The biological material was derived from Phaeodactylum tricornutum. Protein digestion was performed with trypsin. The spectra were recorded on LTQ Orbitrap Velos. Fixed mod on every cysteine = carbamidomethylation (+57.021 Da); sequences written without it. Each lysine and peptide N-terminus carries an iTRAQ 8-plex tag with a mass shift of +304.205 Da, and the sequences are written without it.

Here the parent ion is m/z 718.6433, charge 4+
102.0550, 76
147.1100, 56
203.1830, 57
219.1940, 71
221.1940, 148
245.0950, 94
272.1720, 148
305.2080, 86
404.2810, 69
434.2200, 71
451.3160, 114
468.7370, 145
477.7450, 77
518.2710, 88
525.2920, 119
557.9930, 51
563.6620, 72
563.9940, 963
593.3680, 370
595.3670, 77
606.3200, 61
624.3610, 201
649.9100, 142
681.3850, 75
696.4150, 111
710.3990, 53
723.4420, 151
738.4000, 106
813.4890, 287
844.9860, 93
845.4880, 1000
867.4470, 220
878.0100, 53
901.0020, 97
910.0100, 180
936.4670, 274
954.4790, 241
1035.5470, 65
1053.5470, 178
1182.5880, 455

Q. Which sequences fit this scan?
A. GYVGGESVEPM(+15.99)FIGKTGSK (confident)

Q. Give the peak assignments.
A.
mz,ion
102.0550,imm(E)
245.0950,PM(+15.99) internal
305.2080,whole tag
451.3160,y1
525.2920,b2
563.9940,y10 3+
593.3680,y6 2+
595.3670,y3
624.3610,b3
649.9100,y7 2+
681.3850,b4
696.4150,y4
723.4420,y8 2+
738.4000,b5
813.4890,y10-CH4SO 2+
845.4880,y10 2+
867.4470,b6
878.0100,y11-CH4SO 2+
901.0020,y11-H2O 2+
910.0100,y11 2+
936.4670,b7-H2O
954.4790,b7
1035.5470,b8-H2O
1053.5470,b8
1182.5880,b9

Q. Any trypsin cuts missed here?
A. Yes, 1: after K15.

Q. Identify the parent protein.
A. Uncharacterized protein (PTTT1_LOCUS15980, A0A8J9X2R9), residues 39 to 57.

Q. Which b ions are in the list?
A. b2, b3, b4, b5, b6, b7, b8 and b9.

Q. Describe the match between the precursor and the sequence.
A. From the calculated m/z, 718.6477, an error of -6.1 ppm follows.